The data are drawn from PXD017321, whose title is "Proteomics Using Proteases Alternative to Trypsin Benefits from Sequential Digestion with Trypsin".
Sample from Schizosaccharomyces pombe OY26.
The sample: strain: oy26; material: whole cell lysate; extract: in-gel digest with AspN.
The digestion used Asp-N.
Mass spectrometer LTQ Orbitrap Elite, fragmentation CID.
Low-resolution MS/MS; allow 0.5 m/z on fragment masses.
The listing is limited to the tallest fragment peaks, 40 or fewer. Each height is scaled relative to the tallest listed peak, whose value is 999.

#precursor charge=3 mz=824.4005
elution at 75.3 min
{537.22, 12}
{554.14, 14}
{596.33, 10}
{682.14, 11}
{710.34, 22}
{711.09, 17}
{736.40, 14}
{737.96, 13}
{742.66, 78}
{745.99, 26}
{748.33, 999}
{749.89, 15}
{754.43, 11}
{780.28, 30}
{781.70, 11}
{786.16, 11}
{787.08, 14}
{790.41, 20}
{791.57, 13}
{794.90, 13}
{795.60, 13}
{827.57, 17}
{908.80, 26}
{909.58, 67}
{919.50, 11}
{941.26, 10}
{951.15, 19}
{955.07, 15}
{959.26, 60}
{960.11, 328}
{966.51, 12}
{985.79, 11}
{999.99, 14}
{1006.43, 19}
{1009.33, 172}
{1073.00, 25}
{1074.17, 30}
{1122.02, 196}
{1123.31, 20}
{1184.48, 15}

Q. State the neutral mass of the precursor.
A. Multiplying (m/z − 1.00728) by 3 gives a neutral mass of 2470.180 Da.

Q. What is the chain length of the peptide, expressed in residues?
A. The peptide has 22 residues.

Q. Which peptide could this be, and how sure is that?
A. DNPQVTYYAGNNKSEFLTNAPK (confident)

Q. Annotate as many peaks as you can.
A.
y(7) 790.41
y(13)++ 710.34
y(14)++ 745.99
y(16)++ 908.80
y(17)++ 959.26
y(18)++ 1009.33
y(19)++ 1073.00
y(20)++ 1122.02
y(20)+++ 748.33
y(7) 13C 791.57